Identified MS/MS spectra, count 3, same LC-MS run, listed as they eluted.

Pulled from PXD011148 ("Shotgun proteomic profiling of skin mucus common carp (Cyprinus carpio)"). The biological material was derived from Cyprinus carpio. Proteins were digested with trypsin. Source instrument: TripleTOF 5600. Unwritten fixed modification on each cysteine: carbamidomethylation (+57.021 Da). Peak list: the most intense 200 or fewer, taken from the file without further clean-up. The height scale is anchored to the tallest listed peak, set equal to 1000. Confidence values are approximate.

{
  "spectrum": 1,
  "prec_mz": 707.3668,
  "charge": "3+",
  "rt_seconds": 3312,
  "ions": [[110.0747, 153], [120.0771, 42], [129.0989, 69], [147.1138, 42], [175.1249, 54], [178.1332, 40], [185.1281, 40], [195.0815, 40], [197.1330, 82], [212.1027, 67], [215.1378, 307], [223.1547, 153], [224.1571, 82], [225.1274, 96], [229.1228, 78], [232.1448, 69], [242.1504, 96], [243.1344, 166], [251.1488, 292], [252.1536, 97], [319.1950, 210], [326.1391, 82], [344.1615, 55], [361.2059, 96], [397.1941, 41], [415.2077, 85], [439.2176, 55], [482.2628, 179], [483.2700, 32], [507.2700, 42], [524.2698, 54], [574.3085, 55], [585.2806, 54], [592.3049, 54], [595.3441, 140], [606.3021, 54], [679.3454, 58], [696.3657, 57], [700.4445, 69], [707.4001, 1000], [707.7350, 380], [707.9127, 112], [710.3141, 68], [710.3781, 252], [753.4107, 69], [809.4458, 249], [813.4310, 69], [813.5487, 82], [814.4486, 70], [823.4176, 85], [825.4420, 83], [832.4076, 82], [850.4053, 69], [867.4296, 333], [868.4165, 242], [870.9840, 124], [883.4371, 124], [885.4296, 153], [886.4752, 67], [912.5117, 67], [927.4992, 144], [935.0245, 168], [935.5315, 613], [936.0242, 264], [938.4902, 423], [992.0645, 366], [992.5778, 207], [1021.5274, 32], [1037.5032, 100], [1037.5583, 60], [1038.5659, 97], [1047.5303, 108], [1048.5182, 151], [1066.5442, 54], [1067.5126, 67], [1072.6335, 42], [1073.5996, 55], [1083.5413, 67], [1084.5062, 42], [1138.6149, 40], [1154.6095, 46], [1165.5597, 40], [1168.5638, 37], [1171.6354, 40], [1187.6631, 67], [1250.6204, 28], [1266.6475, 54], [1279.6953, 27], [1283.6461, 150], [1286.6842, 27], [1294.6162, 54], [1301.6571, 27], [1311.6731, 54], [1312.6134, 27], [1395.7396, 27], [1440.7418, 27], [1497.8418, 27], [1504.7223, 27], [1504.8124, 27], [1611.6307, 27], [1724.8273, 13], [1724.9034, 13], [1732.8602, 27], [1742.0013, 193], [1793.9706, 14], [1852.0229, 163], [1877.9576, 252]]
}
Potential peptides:
#1 EILDSRGNPTVEVDLYTAK, probability 99%
Mods: none
Chemical formula: C92H150N24O33
Monoisotopic mass: 2119.0797 Da
Bonds covered: 12 of 18
Fragment assignments:
147.1138 y1
319.1950 y3
482.2628 y4
595.3441 y5
710.3781 y6
809.4458 y7
938.4902 y8
1037.5583 y9
1138.6149 y10
825.4420 y15^2+
1877.9576 y17
243.1344 b2
885.4296 b8
1083.5413 b10
1311.6731 b12
225.1274 b2-18
696.3657 b6-18
867.4296 b8-18
868.4165 b8-17
1066.5442 b10-17
1294.6162 b12-17
215.1378 a2
415.2077 internal-SRGN
483.2700 y4 13C

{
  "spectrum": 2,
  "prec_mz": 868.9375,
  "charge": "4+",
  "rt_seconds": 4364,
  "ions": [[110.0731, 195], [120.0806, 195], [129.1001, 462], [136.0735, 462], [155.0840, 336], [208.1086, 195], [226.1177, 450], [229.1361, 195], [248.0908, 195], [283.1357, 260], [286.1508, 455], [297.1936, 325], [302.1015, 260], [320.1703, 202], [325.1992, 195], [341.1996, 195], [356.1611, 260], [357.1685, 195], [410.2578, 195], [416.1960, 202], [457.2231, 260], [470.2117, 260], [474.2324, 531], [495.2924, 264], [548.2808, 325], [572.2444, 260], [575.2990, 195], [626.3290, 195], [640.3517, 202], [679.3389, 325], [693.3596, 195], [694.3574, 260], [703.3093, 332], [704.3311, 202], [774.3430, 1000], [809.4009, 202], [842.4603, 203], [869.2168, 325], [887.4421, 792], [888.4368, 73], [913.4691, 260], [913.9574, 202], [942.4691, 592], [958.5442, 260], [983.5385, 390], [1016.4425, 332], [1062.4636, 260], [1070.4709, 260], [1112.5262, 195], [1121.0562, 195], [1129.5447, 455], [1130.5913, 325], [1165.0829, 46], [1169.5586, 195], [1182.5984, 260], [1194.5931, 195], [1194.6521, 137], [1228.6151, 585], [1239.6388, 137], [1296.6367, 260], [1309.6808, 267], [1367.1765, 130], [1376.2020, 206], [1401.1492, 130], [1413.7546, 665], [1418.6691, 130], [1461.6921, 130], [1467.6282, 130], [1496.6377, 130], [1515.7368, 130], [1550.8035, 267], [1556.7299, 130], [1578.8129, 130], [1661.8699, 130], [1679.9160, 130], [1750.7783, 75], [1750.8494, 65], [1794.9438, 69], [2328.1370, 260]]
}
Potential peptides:
#1 GPAVGIDLGTTYSCVGVFQHGKVEIIANDQGNR, probability 90%
Mods: only the fixed ones
Chemical formula: C150H238N44O49S
Monoisotopic mass: 3471.7205 Da
Bonds covered: 16 of 32
Fragment assignments:
474.2324 y4
703.3093 y6
774.3430 y7
887.4421 y8
1129.5447 y10
1228.6151 y11
1413.7546 y13
1550.8035 y14
913.4691 y16^2+
694.3574 y19^3+
1121.0562 y20^2+
2328.1370 y21
1296.6367 y23^2+
155.0840 b2
226.1177 b3
495.2924 b6
457.2231 y4-17
572.2444 y5-17
1112.5262 y10-17
1367.1765 y25-17^2+
208.1086 b3-18
416.1960 internal-CVGV
470.2117 internal-FQHG
110.0731 imm H
120.0806 imm F
136.0735 imm Y

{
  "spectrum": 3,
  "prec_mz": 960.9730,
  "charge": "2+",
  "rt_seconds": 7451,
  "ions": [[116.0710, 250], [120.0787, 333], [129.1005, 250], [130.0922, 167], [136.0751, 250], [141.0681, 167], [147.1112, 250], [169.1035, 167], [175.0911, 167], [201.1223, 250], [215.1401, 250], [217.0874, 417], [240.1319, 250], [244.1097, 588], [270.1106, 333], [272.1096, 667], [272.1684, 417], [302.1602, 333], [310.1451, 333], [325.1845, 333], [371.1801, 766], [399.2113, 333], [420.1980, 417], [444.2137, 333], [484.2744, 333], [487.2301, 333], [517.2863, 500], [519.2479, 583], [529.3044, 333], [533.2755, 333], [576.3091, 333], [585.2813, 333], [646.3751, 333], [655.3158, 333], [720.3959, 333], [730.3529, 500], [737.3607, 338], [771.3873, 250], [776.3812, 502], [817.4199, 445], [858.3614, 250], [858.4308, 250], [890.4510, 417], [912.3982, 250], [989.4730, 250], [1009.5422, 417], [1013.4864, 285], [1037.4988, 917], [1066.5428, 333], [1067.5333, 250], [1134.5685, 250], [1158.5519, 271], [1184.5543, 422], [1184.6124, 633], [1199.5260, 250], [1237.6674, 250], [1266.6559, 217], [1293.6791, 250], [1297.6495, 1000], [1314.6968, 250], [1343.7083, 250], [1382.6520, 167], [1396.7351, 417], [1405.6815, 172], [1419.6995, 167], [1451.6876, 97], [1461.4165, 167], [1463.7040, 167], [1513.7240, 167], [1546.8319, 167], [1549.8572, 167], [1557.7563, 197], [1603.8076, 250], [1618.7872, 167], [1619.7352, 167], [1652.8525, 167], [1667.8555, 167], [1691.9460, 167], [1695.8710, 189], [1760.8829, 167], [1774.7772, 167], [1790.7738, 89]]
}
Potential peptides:
#1 [Gln->pyro-Glu]-QAAPCILFFDELDSIAK, probability 90%
Mods: cyclisation to pyroglutamate on the N-terminus
Chemical formula: C88H133N19O27S
Monoisotopic mass: 1919.9339 Da
Bonds covered: 7 of 16
Fragment assignments:
147.1112 y1
646.3751 y6
890.4510 y8
1037.4988 y9
519.2479 y9^2+
1184.5543 y10
1297.6495 y11
1667.8555 y14
737.3607 b7
129.1005 y1-18
201.1223 y2-17
1013.4864 b9-18
120.0787 imm F